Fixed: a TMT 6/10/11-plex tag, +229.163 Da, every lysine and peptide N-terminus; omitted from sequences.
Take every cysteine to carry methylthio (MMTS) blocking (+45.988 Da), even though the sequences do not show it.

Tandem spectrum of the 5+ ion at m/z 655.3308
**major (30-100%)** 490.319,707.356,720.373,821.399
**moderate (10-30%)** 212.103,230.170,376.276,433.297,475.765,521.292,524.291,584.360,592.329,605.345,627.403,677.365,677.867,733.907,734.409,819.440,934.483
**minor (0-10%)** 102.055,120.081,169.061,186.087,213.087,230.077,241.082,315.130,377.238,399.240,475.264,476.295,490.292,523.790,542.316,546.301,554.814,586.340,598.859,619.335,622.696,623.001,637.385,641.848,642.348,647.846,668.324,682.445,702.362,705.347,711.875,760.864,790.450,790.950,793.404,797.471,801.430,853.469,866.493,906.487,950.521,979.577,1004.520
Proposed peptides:
1. FGSADNIPNLKDS(ph)LEEGQVDDGGK - 99%
Modified residues: phosphorylation on S13 | Chemical formula: C129[13C]12H226N32[15N]3O51P | Error: -1.3 ppm | Explained intensity: 59% | Cleavages seen: 13 of 23 | Protein match: Transmembrane and coiled-coil domains protein 1 (Tmcc1, Q69ZZ6) | Order not shown by the fragments: G2-S3, P8-E16, G17-Q18
Annotated peaks: E immonium at 102.06 | F immonium at 120.08 | int GQ at 186.09 | int PN at 212.10 | int DN at 230.08 | intact tag at 230.17 | int EGQ at 315.13 | y1 at 376.28 | b1 at 377.24 | y2 at 433.30 | y3 at 490.32 | b3 at 521.29 | b4 at 592.33 | y4 at 605.35 | int PNLK at 682.45 | y5-H2O at 702.36 | b5 at 707.36 | y5 at 720.37 | a6 at 793.40 | int PNLKD at 797.47 | y6-H2O at 801.43 | y6 at 819.44 | b6 at 821.40 | a7 at 906.49 | b7 at 934.48 | y8 at 1004.52

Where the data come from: Sample: Mus musculus. Protease: trypsin. Measured on Orbitrap Fusion Lumos.